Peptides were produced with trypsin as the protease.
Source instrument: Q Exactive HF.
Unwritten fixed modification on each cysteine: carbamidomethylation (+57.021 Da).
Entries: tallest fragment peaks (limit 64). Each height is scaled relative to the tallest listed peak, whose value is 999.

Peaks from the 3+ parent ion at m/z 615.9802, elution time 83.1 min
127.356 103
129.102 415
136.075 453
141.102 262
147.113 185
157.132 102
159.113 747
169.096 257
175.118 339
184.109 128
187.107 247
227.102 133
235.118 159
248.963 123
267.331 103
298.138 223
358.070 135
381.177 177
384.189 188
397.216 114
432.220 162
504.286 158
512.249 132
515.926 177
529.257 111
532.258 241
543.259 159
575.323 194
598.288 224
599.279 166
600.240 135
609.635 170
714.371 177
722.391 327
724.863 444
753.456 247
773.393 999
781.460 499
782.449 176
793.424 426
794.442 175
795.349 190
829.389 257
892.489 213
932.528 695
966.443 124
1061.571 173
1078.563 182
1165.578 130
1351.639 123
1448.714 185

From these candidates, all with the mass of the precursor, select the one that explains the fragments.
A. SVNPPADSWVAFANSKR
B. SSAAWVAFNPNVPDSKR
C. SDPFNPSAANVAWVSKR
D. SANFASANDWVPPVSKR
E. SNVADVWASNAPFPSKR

A
The matched b and y ions number 12 for A, 1 for B, 1 for C, 1 for D and 2 for E.

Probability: 0.99
Ions assigned: a2 = 159.113; b2-H2O = 169.096; y1 = 175.118; b2 = 187.107; b4-NH3 = 381.177; y7++ = 397.216; y4 = 504.286; y14+++ = 515.926; y5 = 575.323; y6 = 722.391; y13++ = 724.863; y14++ = 773.393; y7 = 793.424; y8 = 892.489; y9 = 1078.563; y13 = 1448.714